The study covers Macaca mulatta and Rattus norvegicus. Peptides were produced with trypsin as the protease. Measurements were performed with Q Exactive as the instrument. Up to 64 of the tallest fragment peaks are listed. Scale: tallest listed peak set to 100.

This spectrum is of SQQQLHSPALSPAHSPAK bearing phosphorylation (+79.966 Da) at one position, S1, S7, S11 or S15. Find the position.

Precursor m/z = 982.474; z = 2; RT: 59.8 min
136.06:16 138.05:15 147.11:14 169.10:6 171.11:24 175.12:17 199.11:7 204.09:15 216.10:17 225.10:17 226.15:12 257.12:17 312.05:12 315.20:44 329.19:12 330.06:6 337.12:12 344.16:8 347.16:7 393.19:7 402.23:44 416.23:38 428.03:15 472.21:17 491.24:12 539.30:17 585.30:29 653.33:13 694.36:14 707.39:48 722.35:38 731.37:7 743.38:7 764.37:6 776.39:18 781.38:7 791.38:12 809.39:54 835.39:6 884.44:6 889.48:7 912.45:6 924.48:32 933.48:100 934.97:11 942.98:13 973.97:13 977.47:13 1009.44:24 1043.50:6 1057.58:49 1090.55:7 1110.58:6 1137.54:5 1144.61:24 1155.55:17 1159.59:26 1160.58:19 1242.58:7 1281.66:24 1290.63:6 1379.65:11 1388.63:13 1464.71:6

The site is S11, that is, SQQQLHSPALS[+79.9663]PAHSPAK. Compatible with b7 at 809.39, b9 at 977.47 and y11 at 1155.55: S11. Not compatible: S7. Fits S11, not S15: y4 at 402.23, y5 at 539.30 and y7 at 707.39. With the modification on S11 there is a fit to b5 at 585.30, b6 at 722.35 and b7 at 809.39; with it on S1 there is not.

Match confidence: 99%
Marked peaks:
147.11 y1
169.10 internal PA
216.10 b2
225.10 internal HS
257.12 internal QQ
315.20 y3
344.16 b3
393.19 internal HSPA
402.23 y4
472.21 b4
539.30 y5
585.30 b5
694.36 a6
707.39 y7
722.35 b6
776.39 y8-H3PO4
791.38 b7-H2O
809.39 b7
889.48 y9-H3PO4
933.48 precursor-H3PO4²⁺
977.47 b9
1057.58 y11-H3PO4
1090.55 b10
1137.54 y11-H2O
1144.61 y12-H3PO4
1155.55 y11
1159.59 b11-H3PO4
1242.58 y12
1281.66 y13-H3PO4
1379.65 y13
1464.71 b14-H3PO4